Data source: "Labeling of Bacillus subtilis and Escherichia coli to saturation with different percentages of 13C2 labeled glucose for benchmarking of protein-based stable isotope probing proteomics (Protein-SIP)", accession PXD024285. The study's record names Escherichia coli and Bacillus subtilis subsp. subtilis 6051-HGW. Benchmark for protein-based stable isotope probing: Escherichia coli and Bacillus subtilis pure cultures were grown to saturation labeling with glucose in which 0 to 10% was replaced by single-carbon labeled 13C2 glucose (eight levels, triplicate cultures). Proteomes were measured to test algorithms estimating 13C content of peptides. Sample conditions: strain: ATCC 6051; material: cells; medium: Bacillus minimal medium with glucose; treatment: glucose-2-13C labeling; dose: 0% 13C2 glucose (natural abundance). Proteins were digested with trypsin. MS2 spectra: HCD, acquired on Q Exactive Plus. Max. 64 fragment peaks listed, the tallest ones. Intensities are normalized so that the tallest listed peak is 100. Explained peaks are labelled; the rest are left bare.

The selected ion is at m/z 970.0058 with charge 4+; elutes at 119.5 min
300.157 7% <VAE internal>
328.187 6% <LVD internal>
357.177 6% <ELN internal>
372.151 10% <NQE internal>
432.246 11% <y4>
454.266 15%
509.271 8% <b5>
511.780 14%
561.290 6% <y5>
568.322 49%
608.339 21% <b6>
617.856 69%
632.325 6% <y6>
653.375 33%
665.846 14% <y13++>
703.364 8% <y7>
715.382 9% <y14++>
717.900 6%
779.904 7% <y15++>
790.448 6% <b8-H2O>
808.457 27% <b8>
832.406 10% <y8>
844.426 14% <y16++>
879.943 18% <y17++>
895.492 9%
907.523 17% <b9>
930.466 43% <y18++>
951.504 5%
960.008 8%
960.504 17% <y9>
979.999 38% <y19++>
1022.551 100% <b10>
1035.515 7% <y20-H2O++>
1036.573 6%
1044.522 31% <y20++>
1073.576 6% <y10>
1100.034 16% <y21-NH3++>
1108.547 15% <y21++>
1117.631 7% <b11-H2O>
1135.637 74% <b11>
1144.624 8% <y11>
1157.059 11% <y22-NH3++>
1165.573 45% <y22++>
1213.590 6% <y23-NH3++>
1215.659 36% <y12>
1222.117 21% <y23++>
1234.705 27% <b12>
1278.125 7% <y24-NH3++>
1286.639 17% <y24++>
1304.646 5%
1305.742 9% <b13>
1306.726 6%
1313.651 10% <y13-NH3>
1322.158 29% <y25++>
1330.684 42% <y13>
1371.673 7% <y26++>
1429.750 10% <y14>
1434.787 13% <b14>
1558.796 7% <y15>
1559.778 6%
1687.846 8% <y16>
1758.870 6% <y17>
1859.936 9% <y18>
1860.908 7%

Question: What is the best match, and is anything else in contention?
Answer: VPTPNVSLVDLVAELNQEVTAEEVN[Deamidated]AALKEAAEGDLK
Match confidence: good
Close rivals: PVTPNVSLVDLVAELNQEVTAEEVN[Deamidated]AALKEAAEGDLK (speculative)
Two adjacent residues could be the other way round.

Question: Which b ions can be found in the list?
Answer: b5, b6, b8, b9, b10, b11, b12, b13 and b14.

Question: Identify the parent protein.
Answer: Glyceraldehyde-3-phosphate dehydrogenase 1 (gapA, P09124, Bacillus subtilis), residues 234 to 270.

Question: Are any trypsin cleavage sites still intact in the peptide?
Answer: The enzyme failed to cut after K29, giving a count of 1.

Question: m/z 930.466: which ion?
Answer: m/z 930.466 is y18++: the last 18 residues (TAEEVNAALKEAAEGDLK), charge 2+.